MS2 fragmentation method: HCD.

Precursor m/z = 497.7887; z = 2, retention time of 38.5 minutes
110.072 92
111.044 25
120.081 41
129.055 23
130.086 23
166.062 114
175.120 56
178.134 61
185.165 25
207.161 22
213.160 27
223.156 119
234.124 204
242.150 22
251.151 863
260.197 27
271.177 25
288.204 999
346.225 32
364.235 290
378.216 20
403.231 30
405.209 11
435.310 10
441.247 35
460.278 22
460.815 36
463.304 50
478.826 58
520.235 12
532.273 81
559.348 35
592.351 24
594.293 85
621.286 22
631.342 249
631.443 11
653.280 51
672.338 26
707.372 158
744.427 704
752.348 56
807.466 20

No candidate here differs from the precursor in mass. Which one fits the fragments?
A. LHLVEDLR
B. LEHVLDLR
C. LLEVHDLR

A - LHLVEDLR.

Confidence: very strong
Assigned peaks: 110.07 [immonium H] | 175.12 [y1] | 185.17 [internal LV-CO] | 213.16 [internal LV] | 223.16 [a2] | 251.15 [b2] | 271.18 [y2-NH3] | 288.20 [y2] | 346.23 [b3-H2O] | 364.24 [b3] | 403.23 [y3] | 435.31 [a4] | 441.25 [y7++] | 463.30 [b4] | 532.27 [y4] | 592.35 [b5] | 631.34 [y5] | 707.37 [b6] | 744.43 [y6]